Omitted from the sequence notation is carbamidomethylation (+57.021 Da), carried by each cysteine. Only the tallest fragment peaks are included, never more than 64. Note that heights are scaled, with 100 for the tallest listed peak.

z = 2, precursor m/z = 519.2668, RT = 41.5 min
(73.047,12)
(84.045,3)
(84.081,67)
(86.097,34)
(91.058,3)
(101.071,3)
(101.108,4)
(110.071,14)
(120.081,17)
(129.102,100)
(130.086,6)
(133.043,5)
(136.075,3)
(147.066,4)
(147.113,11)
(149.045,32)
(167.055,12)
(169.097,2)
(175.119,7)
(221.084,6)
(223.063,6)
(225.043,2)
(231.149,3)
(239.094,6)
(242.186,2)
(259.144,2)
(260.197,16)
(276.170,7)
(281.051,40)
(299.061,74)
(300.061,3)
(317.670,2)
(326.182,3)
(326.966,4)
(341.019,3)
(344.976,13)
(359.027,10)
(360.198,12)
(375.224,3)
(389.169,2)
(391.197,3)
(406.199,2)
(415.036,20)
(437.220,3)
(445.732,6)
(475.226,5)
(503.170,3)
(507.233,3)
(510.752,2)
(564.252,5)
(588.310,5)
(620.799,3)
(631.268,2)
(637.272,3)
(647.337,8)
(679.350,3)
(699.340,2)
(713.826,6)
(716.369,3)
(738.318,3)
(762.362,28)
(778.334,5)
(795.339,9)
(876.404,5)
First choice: FKDGSQDLK
Reliability: confident, 99%
Modified residues: none; Monoisotopic mass: 1036.5189 Da; Share of listed intensity explained: 48%; Bonds covered: 6 of 8
Peak labels: 84.05 Q-NH3 immonium, 84.08 K-NH3 immonium, 86.10 L/I immonium, 101.07 Q immonium, 101.11 K immonium, 120.08 F immonium, 129.10 y1-H2O, 130.09 y1-NH3, 147.11 y1, 242.19 y2-H2O, 259.14 b2-NH3, 260.20 y2, 276.17 b2, 375.22 y3, 391.20 b3, 437.22 y8-NH3++, 445.73 y8++, 510.75 precursor-NH3++, 647.34 y6, 762.36 y7, 778.33 b7
Looks chimeric with: KGEIGGHCQLDGQR, 3+, precursor 518.92. Ions: 175.12 y1, 360.20 y3, 475.23 y4, 588.31 y5, 679.35 b7, 716.37 y6, 876.40 y7

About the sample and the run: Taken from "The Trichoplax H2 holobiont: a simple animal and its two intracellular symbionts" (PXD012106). Sample origin: Trichoplax sp. H2. Sample conditions: material: whole animals. Digestion enzyme: trypsin. Spectra were acquired by HCD fragmentation; the instrument was Q Exactive.